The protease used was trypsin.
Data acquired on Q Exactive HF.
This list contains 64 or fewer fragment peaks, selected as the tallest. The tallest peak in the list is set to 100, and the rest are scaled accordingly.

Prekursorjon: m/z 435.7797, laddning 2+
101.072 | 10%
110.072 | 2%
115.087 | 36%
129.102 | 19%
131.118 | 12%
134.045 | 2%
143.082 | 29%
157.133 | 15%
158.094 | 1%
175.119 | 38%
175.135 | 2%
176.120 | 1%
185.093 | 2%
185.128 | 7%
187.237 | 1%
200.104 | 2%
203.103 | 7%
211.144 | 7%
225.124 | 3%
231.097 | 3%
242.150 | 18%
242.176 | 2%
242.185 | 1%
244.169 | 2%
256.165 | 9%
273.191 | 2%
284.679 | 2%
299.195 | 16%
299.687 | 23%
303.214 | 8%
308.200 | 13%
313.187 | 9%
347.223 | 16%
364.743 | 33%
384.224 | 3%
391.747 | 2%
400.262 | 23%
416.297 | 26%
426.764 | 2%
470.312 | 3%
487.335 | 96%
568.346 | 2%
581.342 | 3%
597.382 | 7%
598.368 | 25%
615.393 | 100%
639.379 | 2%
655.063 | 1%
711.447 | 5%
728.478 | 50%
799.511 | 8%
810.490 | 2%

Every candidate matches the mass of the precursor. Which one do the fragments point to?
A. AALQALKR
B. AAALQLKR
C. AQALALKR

A

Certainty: confident
What each peak is: 175.119 y1+ | 303.214 y2+ | 416.297 y3+ | 487.335 y4+ | 244.169 y4++ | 615.393 y5+ | 308.200 y5++ | 728.478 y6+ | 364.743 y6++ | 799.511 y7+ | 400.262 y7++ | 143.082 b2+ | 256.165 b3+ | 384.224 b4+ | 568.346 b6+ | 158.094 y1-NH3+ | 470.312 y4-NH3+ | 598.368 y5-NH3+ | 299.687 y5-NH3++ | 711.447 y6-NH3+ | 391.747 y7-NH3++ | 115.087 a2+ | 157.133 int. AL-CO | 185.128 int. AL | 200.104 int. QA | 242.150 int. LQ | 242.185 int. LK | 313.187 int. ALQ | 101.072 immonium Q